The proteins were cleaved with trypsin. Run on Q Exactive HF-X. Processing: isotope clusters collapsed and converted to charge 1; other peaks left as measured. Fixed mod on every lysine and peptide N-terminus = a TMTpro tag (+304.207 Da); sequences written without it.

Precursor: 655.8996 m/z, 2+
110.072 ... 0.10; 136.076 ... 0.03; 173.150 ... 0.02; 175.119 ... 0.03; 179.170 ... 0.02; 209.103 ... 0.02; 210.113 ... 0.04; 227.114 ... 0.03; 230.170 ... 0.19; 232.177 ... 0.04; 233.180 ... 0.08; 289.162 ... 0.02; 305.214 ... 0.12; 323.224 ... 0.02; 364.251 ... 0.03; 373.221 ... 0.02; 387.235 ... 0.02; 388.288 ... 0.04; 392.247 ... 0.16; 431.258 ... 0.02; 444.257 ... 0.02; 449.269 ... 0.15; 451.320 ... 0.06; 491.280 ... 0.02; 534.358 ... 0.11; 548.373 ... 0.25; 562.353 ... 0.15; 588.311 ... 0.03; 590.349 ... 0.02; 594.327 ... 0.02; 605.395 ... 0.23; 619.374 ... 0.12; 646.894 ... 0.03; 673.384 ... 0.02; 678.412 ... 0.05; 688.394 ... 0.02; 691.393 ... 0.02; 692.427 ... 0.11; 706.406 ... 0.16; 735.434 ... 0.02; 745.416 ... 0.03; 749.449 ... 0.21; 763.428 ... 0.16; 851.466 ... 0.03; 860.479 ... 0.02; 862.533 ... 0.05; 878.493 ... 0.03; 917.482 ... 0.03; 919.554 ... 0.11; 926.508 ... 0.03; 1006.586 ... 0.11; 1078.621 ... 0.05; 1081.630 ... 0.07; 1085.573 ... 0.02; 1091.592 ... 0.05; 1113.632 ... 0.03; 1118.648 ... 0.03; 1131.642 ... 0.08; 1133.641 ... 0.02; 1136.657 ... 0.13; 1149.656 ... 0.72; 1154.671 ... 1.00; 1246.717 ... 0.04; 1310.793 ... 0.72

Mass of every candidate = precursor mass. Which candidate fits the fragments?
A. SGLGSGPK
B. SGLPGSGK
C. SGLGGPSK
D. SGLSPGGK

Select A (SGLGSGPK). Ion types: b and y; matched: 14 for A, 8 for B, 10 for C and 8 for D.

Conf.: high, 99%
Assigned peaks:
tag ion: 305.214
a1: 364.251
b1: 392.247
b2-H2O: 431.258
b2: 449.269
y1: 451.320
a3: 534.358
y2: 548.373
b3: 562.353
y3: 605.395
b4: 619.374
precursor-H2O++: 646.894
a5: 678.412
b5-H2O: 688.394
y4: 692.427
b5: 706.406
a6: 735.434
b6-H2O: 745.416
y5: 749.449
b6: 763.428
b7: 860.479
y6: 862.533
y7: 919.554
precursor: 1310.793